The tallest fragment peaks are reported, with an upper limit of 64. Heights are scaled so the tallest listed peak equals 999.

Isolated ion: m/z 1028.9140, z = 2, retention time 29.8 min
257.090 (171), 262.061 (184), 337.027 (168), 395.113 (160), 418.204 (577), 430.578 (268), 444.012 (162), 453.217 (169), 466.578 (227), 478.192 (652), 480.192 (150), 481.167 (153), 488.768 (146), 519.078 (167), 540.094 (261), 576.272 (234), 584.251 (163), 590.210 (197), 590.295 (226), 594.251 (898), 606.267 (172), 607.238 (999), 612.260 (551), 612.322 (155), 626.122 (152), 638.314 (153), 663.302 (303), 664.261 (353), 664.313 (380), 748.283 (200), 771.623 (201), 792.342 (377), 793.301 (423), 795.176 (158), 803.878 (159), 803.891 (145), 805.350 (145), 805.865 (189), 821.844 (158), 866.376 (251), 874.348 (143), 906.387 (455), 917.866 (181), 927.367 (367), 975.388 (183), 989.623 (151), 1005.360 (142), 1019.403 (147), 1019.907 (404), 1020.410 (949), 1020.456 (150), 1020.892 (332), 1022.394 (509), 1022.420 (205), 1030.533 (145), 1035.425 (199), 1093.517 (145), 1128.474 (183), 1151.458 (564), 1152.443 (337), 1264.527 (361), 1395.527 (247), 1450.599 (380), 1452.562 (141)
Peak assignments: 418.204 is y3, 576.272 is y5, 663.302 is y6, 792.342 is y7, 1022.394 is y9, 1151.458 is y10, 1264.527 is y11, 1450.599 is y13, 478.192 is b4, 607.238 is b5, 664.261 is b6, 793.301 is b7, 906.387 is b8, 1035.425 is b9, 1005.360 is y9-NH3, 874.348 is y16-H2O++, 917.866 is y17-H2O++, 1019.907 is parent-H2O++, 1020.410 is parent-NH3++
Assignment: [+57.0215]-FSGEEGEIEDDESGTENR, fair

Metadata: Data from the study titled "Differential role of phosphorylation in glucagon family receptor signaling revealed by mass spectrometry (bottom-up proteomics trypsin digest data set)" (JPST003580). Taxonomy: Homo sapiens. Proteolysis was carried out with trypsin.